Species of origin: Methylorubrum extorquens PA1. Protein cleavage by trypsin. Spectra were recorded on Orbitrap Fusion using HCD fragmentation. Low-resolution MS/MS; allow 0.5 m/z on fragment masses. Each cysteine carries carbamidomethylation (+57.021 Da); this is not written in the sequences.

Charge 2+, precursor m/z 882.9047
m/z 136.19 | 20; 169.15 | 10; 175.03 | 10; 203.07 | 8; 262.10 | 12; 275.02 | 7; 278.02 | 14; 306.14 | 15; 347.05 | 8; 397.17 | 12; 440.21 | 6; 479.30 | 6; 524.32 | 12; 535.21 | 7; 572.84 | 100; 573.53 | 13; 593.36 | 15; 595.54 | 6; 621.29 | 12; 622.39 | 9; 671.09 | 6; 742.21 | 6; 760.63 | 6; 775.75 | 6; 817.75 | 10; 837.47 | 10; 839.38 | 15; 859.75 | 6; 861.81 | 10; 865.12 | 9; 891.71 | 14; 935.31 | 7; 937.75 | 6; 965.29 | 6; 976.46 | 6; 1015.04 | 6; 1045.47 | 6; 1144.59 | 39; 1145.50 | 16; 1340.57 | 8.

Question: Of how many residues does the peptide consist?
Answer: Peptide length = 16 residues.

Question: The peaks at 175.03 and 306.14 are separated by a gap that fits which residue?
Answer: It works out to 131.11, which fits methionine (M) (residue mass 131.04).

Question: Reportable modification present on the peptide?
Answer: Modifications to report: none.

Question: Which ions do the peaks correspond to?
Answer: 175.03 (y1 +R), 306.14 (y2 +M), 524.32 (y9^2), 1144.59 (y10 +P), 572.84 (y10^2), 1340.57 (y12 +PV), 671.09 (y12^2), 278.02 (b3 +GGY), 621.29 (b6 +FPV), 397.17 (a4), 593.36 (a6), 136.19 (immonium Y)

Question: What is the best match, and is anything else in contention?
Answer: GGYFPVPPQDSAQDMR
Reliability: 0.99
Other candidates: none

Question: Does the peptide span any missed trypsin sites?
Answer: Missed cleavages: none.

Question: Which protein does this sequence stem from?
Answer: Glutamine synthetase (glnA, A0A1S1P5A7), residues 179 to 194.

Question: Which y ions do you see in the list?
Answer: y1, y2, y9, y10 and y12.

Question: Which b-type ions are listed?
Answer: b3 and b6.